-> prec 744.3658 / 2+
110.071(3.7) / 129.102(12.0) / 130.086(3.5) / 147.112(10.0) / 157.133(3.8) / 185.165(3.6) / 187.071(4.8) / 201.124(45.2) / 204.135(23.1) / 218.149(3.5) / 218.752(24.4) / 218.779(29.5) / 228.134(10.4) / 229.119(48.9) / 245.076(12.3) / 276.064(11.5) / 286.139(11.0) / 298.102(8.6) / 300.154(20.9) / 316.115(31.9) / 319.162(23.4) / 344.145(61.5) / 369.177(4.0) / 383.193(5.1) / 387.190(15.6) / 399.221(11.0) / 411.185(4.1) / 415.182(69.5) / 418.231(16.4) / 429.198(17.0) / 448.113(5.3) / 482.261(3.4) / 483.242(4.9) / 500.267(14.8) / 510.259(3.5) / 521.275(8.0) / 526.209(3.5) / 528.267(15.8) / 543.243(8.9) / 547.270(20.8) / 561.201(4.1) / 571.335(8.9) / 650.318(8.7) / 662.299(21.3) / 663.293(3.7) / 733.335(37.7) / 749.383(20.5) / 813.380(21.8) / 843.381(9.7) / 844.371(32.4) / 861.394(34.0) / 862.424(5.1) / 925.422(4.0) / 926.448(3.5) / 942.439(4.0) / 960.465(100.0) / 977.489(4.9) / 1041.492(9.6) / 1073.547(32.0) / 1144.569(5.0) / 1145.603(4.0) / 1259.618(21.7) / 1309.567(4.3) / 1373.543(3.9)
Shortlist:
  VEDAIVQADEVDGK, very strong
Theoretical neutral mass: 1486.7151 Da | Precursor error: +1.3 ppm | Matched intensity: 74% | Bonds covered: 12 of 13 | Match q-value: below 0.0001 | Organism: Drosophila melanogaster | Neutral mass: 1486.717 Da
Ions assigned: y9 = 960.465 | b4 = 415.182 | b3 = 344.145 | b2 = 229.119 | a2 = 201.124 | y7 = 733.335 | y8 = 861.394 | y8-17 = 844.371 | y10 = 1073.547 | internal EDA = 316.115 | y3 = 319.162 | y2 = 204.135 | y12 = 1259.618 | y6 = 662.299 | internal DAI = 300.154 | y5 = 547.270 | internal EDAI = 429.198 | y4 = 418.231 | b5 = 528.267 | a4 = 387.190 | internal ED = 245.076 | y1-18 = 129.102 | internal DAIV = 399.221 | internal VQ = 228.134 | y1 = 147.112 | y8-18 = 843.381 | internal EDA-18 = 298.102 | internal DA = 187.071 | b5-18 = 510.259 | y1-17 = 130.086
Probably co-isolated: IGDC(+57.02)DIYEGM(+15.99)VAK, charge 2, m/z 743.83; its peaks: y2 = 218.149 | b3 = 286.139 | y5 = 521.275 | b5 = 561.201 | y6 = 650.318 | y7 = 813.380 | y9 = 1041.492

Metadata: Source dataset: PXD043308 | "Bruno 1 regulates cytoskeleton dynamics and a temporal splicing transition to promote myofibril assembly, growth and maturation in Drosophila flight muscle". The sample is from Drosophila melanogaster. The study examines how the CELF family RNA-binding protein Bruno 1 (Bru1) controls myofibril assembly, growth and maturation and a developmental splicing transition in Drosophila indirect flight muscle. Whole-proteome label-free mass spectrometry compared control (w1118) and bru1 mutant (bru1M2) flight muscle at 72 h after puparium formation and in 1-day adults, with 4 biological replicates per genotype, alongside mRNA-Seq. Dissected flight muscle (30 flies per sample) processed with iST kit (trypsin); peptides separated on 25 cm C18 nanoLC column, 100 min gradient; Q Exactive HF, data-dependent top-10 acquisition, label-free. Sample details: material: flight muscle. The peptides result from digestion with trypsin. Tandem mass spectra were obtained on Q Exactive HF by means of HCD fragmentation.